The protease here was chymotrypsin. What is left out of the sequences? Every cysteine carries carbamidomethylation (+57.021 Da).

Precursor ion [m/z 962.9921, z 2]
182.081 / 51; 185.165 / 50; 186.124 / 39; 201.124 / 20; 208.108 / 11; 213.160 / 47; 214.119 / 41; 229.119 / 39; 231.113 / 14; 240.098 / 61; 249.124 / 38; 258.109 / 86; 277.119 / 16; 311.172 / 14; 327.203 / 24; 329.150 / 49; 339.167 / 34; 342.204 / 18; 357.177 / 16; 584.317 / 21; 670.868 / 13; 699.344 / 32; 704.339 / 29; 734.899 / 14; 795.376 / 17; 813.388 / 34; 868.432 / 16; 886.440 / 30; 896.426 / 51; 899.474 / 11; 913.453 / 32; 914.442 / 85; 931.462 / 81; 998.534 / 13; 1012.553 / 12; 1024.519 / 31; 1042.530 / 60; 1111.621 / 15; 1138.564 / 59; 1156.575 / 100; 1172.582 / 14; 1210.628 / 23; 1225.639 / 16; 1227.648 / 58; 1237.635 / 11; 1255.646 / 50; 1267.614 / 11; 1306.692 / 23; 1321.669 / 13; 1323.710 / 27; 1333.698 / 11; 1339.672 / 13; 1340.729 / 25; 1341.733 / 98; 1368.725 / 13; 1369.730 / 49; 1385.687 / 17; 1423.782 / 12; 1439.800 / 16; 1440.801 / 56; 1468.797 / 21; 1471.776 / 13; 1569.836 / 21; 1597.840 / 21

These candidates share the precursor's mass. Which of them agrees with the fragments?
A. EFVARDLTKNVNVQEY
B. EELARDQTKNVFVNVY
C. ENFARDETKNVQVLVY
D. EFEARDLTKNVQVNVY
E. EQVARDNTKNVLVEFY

E. Totals of matched b and y ions: 2 for A, 1 for B, 1 for C, 2 for D and 12 for E.

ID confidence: very strong
Peaks accounted for:
y1: 182.08
VL-28 internal: 185.17
NV-28 internal: 186.12
VE-28 internal: 201.12
VL internal: 213.16
NV internal: 214.12
VE internal: 229.12
b2-18: 240.10
EF-28 internal: 249.12
b2: 258.11
EF internal: 277.12
NVL internal: 327.20
y2: 329.15
b3-18: 339.17
LVE internal: 342.20
b3: 357.18
b5: 584.32
b6: 699.34
b7-18: 795.38
b7: 813.39
a8: 886.44
b8-18: 896.43
b8: 914.44
b9-18: 1024.52
b9: 1042.53
b10-18: 1138.56
b10: 1156.58
a11: 1227.65
b11-18: 1237.64
b11: 1255.65
a12: 1340.73
b12: 1368.73